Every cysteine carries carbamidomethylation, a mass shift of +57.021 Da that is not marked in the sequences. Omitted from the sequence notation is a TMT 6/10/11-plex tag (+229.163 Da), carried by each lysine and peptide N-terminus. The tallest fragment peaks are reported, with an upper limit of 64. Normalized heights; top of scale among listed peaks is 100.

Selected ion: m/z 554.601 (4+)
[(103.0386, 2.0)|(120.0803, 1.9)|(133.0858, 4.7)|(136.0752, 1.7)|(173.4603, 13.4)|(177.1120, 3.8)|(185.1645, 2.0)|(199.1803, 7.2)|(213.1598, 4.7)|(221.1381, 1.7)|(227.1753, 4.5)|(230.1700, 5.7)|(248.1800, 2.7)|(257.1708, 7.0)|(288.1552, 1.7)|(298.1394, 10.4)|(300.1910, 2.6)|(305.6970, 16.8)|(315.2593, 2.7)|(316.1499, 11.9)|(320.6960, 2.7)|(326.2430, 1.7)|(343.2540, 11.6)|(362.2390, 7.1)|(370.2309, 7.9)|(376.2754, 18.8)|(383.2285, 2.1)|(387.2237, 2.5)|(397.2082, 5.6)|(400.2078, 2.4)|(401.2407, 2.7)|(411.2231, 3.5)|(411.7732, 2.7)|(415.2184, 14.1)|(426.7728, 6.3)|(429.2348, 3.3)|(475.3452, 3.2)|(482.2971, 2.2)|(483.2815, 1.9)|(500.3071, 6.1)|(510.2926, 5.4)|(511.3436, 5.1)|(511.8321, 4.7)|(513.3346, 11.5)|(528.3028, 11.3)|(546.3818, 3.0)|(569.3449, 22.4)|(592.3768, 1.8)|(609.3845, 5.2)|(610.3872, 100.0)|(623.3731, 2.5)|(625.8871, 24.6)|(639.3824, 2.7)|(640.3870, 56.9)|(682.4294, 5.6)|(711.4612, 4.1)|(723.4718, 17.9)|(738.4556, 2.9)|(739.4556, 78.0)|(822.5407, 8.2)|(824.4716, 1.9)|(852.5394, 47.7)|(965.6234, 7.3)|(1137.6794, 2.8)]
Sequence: IPAEVLILN(deam)SIVLPHK, near certain
Formula: C99[13C]8H181N21[15N]2O26
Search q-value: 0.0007
Species: Homo sapiens
Order taken from the database: P2-A3, S10-I11
Peaks accounted for:
- 376.28: y1
- 513.33: y2
- 257.17: y2(2+)
- 610.39: y3
- 305.70: y3(2+)
- 723.47: y4
- 362.24: y4(2+)
- 822.54: y5
- 411.77: y5(2+)
- 511.83: y7(2+)
- 1137.68: y8
- 569.34: y8(2+)
- 625.89: y9(2+)
- 682.43: y10(2+)
- 343.25: b1
- 511.34: b3
- 640.39: b4
- 739.46: b5
- 852.54: b6
- 965.62: b7
- 592.38: y3-H2O
- 315.26: a1
- 711.46: a5
- 185.16: VL-CO internal
- 199.18: LI-CO internal
- 213.16: VL internal
- 227.18: LI internal
- 298.14: PAE internal
- 300.19: SIV internal
- 316.15: LN(deam)S internal
- 326.24: VLI internal
- 397.21: PAEV internal
- 415.22: N(deam)SIV internal
- 429.23: ILN(deam)S internal
- 510.29: PAEVL internal
- 623.37: PAEVLI internal
- 230.17: tag ion

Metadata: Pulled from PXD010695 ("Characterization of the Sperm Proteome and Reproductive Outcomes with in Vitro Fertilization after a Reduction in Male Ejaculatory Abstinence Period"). The biological source of the sample is Homo sapiens. Sample details: material: sperm from semen; clinical group: normal. Peptides were generated by digestion with trypsin. The instrument in this experiment was Orbitrap Fusion; ions were fragmented by HCD.